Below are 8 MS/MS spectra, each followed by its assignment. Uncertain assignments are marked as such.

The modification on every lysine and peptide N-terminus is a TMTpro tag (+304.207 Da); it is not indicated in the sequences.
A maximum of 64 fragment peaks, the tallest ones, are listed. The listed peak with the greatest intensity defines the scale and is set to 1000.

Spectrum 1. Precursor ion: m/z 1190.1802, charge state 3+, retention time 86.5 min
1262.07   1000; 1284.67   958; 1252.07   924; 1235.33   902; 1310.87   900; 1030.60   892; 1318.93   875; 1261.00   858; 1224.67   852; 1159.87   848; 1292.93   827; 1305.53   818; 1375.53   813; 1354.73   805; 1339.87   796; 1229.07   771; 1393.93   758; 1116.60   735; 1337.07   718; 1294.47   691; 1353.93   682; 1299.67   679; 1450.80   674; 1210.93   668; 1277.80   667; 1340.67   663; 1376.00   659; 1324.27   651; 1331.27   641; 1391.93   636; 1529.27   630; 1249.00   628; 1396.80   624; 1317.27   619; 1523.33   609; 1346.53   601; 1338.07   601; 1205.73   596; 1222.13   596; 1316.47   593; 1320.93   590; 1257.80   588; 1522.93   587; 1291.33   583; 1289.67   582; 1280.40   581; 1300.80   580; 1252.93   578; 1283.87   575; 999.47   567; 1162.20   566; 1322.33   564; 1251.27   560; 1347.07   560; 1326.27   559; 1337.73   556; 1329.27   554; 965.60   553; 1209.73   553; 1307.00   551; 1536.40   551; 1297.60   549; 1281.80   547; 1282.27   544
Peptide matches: no confident match

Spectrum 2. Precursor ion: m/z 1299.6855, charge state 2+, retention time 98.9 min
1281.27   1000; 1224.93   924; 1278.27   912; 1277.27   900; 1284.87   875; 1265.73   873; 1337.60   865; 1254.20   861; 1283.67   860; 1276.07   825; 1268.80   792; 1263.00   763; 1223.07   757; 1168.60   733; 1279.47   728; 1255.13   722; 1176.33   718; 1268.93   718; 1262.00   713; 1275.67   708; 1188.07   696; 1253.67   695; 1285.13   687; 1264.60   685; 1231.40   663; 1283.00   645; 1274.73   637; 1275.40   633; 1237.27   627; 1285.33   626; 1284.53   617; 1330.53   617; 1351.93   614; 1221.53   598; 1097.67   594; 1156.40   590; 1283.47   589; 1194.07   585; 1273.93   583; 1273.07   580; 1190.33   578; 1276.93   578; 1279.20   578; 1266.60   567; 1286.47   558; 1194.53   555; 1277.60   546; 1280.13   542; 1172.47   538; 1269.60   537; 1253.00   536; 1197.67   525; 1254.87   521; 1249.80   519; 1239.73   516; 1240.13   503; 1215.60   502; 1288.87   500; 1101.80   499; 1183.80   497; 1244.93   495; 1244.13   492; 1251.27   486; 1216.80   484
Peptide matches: none found

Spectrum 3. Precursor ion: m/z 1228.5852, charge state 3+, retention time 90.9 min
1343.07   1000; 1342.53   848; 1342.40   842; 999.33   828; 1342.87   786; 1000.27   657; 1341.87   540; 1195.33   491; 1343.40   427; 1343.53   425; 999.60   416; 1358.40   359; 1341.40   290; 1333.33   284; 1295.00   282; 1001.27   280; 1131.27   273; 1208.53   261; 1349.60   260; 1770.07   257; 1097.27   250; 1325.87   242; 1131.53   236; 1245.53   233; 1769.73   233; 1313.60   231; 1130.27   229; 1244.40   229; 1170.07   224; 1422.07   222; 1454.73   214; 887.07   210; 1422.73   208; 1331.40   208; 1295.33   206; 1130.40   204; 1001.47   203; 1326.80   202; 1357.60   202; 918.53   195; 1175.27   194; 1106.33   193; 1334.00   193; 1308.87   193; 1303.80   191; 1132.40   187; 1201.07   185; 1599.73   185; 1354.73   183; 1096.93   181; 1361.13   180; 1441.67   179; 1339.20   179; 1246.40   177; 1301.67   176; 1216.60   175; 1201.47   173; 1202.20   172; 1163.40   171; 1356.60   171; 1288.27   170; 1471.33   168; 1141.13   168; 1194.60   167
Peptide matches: unknown

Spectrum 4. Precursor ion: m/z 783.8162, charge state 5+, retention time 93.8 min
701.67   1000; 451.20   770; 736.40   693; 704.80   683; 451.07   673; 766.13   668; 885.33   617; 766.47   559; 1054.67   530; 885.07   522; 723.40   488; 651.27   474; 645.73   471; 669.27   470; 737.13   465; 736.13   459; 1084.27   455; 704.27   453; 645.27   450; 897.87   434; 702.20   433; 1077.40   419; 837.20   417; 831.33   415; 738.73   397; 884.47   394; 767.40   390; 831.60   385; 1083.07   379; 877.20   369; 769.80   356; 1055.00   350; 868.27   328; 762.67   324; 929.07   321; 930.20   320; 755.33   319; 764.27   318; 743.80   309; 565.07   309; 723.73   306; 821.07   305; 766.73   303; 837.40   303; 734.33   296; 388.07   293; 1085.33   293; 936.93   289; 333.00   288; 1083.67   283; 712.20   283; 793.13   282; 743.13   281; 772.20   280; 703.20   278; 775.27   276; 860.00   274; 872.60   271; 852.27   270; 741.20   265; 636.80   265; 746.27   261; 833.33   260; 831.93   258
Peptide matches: unidentified

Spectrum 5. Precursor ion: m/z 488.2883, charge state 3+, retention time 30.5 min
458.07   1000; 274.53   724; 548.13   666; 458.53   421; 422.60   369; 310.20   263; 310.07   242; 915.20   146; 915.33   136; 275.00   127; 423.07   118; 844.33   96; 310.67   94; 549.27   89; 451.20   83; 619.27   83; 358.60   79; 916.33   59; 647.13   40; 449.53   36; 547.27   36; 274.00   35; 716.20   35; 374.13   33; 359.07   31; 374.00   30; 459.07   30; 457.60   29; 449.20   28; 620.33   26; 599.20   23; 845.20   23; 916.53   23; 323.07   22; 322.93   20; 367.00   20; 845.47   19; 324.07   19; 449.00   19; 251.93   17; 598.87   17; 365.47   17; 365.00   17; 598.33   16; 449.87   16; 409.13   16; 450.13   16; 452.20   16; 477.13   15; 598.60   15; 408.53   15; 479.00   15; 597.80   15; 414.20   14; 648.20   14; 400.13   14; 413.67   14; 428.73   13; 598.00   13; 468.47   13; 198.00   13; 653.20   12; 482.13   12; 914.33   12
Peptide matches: not identified

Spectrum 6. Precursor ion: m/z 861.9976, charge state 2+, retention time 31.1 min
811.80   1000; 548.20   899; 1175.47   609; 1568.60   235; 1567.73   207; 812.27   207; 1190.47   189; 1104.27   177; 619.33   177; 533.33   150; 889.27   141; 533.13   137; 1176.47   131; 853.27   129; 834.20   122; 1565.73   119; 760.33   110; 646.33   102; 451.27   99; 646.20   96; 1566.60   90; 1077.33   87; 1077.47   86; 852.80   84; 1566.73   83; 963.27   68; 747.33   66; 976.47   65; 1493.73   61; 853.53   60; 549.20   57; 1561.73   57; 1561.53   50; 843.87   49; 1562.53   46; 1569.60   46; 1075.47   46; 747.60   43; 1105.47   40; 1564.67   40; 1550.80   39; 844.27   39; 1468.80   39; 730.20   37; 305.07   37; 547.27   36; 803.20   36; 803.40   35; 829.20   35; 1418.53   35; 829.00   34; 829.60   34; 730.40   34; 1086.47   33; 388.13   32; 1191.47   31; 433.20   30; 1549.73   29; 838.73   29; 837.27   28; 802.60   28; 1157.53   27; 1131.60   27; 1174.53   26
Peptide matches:
#1 NLDEQLSAPK - 35%
Ion assignments:
811.80   1000 = ?; 548.20   899 = y(2)+; 1175.47   609 = b(8)+; 1568.60   235 = ?; 1567.73   207 = ?; 812.27   207 = ?; 1190.47   189 = ?; 1104.27   177 = b(7)+; 619.33   177 = y(3)+ or a(3)+; 533.33   150 = ?; 889.27   141 = ?; 533.13   137 = ?; 1176.47   131 = b(8)+ M+1; 853.27   129 = ?; 834.20   122 = ?; 1565.73   119 = ?; 760.33   110 = ?; 646.33   102 = ?; 451.27   99 = y(1)+; 646.20   96 = ?; 1566.60   90 = ?; 1077.33   87 = ?; 1077.47   86 = ?; 852.80   84 = prec-H2O++; 1566.73   83 = ?; 963.27   68 = ?; 747.33   66 = ?; 976.47   65 = ?; 1493.73   61 = ?; 853.53   60 = ?; 549.20   57 = y(2)+ M+1; 1561.73   57 = ?; 1561.53   50 = ?; 843.87   49 = ?; 1562.53   46 = ?; 1569.60   46 = ?; 1075.47   46 = ?; 747.60   43 = ?; 1105.47   40 = b(7)+ M+1; 1564.67   40 = ?; 1550.80   39 = ?; 844.27   39 = ?; 1468.80   39 = ?; 730.20   37 = ?; 305.07   37 = ?; 547.27   36 = ?; 803.20   36 = ?; 803.40   35 = ?; 829.20   35 = ?; 1418.53   35 = ?; 829.00   34 = ?; 829.60   34 = ?; 730.40   34 = ?; 1086.47   33 = b(7)-H2O+; 388.13   32 = ?; 1191.47   31 = ?; 433.20   30 = y(1)-H2O+; 1549.73   29 = ?; 838.73   29 = ?; 837.27   28 = ?; 802.60   28 = ?; 1157.53   27 = b(8)-H2O+; 1131.60   27 = ?; 1174.53   26 = y(8)-NH3+

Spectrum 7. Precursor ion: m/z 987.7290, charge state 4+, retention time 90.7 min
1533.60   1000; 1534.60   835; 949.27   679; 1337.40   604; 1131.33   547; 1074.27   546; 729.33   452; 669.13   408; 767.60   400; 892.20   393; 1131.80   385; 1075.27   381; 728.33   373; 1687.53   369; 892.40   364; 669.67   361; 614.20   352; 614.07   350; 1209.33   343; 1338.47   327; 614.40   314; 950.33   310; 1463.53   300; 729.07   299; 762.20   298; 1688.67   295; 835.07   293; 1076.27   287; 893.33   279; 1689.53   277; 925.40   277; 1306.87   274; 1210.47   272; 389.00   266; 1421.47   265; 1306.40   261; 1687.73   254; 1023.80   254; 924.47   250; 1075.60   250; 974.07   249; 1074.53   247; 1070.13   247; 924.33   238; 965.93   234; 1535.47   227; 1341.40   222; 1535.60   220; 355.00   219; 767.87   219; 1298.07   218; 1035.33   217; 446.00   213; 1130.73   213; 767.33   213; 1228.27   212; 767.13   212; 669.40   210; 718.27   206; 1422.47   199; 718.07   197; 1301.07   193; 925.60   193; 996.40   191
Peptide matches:
#1 FGYGYGPYQPVPEQPLYPQPYQPQYQQYTF - 90%
Precursor error: +0.6 ppm; Taxon: Homo sapiens; Order not fixed by the main ion series: F1-G4, P7-Y8, P10-V11, P12-Y17, P18-Q22, P23-F30
Ion assignments:
1533.60   1000 = b(11)+; 1534.60   835 = b(11)+ M+1; 949.27   679 = b(6)+; 1337.40   604 = b(9)+; 1131.33   547 = b(17)++; 1074.27   546 = y(8)+; 729.33   452 = ?; 669.13   408 = b(9)++ or y(5)-NH3+; 767.60   400 = ?; 892.20   393 = b(5)+; 1131.80   385 = ?; 1075.27   381 = ?; 728.33   373 = ?; 1687.53   369 = y(13)+; 892.40   364 = ?; 669.67   361 = ?; 614.20   352 = ?; 614.07   350 = ?; 1209.33   343 = b(8)+; 1338.47   327 = b(9)+ M+1; 614.40   314 = ?; 950.33   310 = b(6)+ M+1; 1463.53   300 = ?; 729.07   299 = b(4)+; 762.20   298 = ?; 1688.67   295 = ?; 835.07   293 = ?; 1076.27   287 = ?; 893.33   279 = ?; 1689.53   277 = ?; 925.40   277 = ?; 1306.87   274 = ?; 1210.47   272 = b(8)+ M+1; 389.00   266 = ?; 1421.47   265 = ?; 1306.40   261 = ?; 1687.73   254 = ?; 1023.80   254 = ?; 924.47   250 = ?; 1075.60   250 = ?; 974.07   249 = ?; 1074.53   247 = ?; 1070.13   247 = ?; 924.33   238 = ?; 965.93   234 = ?; 1535.47   227 = ?; 1341.40   222 = ?; 1535.60   220 = ?; 355.00   219 = ?; 767.87   219 = ?; 1298.07   218 = ?; 1035.33   217 = ?; 446.00   213 = ?; 1130.73   213 = ?; 767.33   213 = b(11)++; 1228.27   212 = ?; 767.13   212 = ?; 669.40   210 = ?; 718.27   206 = ?; 1422.47   199 = ?; 718.07   197 = ?; 1301.07   193 = ?; 925.60   193 = ?; 996.40   191 = ?

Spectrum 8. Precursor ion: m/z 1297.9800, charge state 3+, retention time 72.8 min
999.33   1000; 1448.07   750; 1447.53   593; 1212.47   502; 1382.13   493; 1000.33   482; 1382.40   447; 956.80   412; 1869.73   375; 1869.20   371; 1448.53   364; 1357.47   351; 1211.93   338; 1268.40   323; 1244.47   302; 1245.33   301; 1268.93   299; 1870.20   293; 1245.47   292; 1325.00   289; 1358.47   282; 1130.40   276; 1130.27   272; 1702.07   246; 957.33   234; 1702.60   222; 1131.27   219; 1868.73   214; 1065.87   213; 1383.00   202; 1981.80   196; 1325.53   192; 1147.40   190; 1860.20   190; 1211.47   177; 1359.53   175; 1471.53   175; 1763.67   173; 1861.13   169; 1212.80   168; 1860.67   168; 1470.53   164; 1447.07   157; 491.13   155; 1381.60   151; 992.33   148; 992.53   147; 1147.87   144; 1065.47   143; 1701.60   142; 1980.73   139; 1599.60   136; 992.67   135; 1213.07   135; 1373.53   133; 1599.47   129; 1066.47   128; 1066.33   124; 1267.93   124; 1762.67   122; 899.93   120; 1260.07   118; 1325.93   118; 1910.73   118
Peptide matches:
#1 ADNNFNKEQQNAFYEILNMPNLNEEQR - 90%
Precursor error: +1.0 ppm; Taxon: Staphylococcus aureus; Order not fixed by the main ion series: A1-D2, N3-N11, A12-F13, P20-R27
Ion assignments:
999.33   1000 = y(8)+; 1448.07   750 = ?; 1447.53   593 = b(19)++; 1212.47   502 = ?; 1382.13   493 = b(18)++; 1000.33   482 = y(8)+ M+1; 1382.40   447 = ?; 956.80   412 = b(11)++; 1869.73   375 = ?; 1869.20   371 = ?; 1448.53   364 = ?; 1357.47   351 = y(11)+; 1211.93   338 = b(15)++; 1268.40   323 = b(16)++; 1244.47   302 = y(10)+; 1245.33   301 = ?; 1268.93   299 = ?; 1870.20   293 = ?; 1245.47   292 = ?; 1325.00   289 = b(17)++; 1358.47   282 = y(11)+ M+1; 1130.40   276 = y(9)+; 1130.27   272 = ?; 1702.07   246 = ?; 957.33   234 = ?; 1702.60   222 = ?; 1131.27   219 = y(9)+ M+1; 1868.73   214 = ?; 1065.87   213 = b(13)++; 1383.00   202 = ?; 1981.80   196 = y(16)+ M+1; 1325.53   192 = ?; 1147.40   190 = b(14)++; 1860.20   190 = ?; 1211.47   177 = ?; 1359.53   175 = ?; 1471.53   175 = y(12)+ M+1; 1763.67   173 = ?; 1861.13   169 = ?; 1212.80   168 = ?; 1860.67   168 = ?; 1470.53   164 = y(12)+; 1447.07   157 = ?; 491.13   155 = b(2)+; 1381.60   151 = ?; 992.33   148 = ?; 992.53   147 = ?; 1147.87   144 = ?; 1065.47   143 = ?; 1701.60   142 = y(25)++; 1980.73   139 = y(16)+; 1599.60   136 = y(13)+; 992.67   135 = ?; 1213.07   135 = ?; 1373.53   133 = ?; 1599.47   129 = ?; 1066.47   128 = ?; 1066.33   124 = ?; 1267.93   124 = ?; 1762.67   122 = y(14)+; 899.93   120 = ?; 1260.07   118 = ?; 1325.93   118 = ?; 1910.73   118 = ?

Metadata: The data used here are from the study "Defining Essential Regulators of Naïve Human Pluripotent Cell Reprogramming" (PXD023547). The biological material was derived from Homo sapiens. Experimental condition: material: pluripotent stem cell chromatin; extract: anti-PCGF3+5 chromatin immunoprecipitation (RIME). Digestion protease: trypsin. Recorded with CID fragmentation (instrument: Orbitrap Fusion Lumos). Fragment masses are of low resolution, good to about 0.5 m/z.